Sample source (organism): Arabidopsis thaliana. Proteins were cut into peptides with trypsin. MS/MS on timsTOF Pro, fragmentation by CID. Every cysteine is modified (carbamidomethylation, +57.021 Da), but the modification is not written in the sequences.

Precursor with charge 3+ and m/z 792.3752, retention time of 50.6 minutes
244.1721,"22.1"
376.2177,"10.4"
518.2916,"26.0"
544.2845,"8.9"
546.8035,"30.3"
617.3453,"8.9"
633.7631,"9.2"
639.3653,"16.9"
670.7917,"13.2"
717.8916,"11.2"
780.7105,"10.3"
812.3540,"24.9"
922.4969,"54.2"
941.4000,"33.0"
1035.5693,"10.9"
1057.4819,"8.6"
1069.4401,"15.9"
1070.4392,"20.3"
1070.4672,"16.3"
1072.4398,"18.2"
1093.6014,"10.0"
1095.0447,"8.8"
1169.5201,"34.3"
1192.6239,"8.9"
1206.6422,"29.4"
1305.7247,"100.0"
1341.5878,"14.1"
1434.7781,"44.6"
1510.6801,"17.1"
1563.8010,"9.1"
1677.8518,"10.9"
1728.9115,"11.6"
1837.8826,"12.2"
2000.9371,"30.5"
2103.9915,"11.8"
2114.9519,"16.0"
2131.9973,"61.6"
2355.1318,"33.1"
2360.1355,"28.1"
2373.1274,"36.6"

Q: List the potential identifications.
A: LRFEATFGLGNVEENCYMPK [0.99]

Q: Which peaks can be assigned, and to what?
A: 244.1721 = y2; 518.2916 = b9(2+); 546.8035 = b10(2+); 617.3453 = b5; 633.7631 = y10-NH3(2+); 670.7917 = y11(2+); 717.8916 = b13(2+); 812.3540 = y6; 922.4969 = b8; 941.4000 = y7; 1035.5693 = b9; 1057.4819 = b18-H2O(2+); 1070.4392 = y8; 1169.5201 = y9; 1206.6422 = b11; 1305.7247 = b12; 1434.7781 = b13; 1510.6801 = y13; 1563.8010 = b14; 1677.8518 = b15; 1837.8826 = b16; 2000.9371 = b17; 2103.9915 = a18; 2114.9519 = b18-NH3; 2131.9973 = b18

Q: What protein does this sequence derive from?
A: Auxin-responsive protein IAA29 (IAA29, Q93WC4), residues 41 to 60; the same sequence is also encoded elsewhere (other genes: 1).

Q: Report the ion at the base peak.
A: The peak at m/z 1305.7247 is the ion b12, which here means the first 12 residues (LRFEATFGLGNV), charge 1+.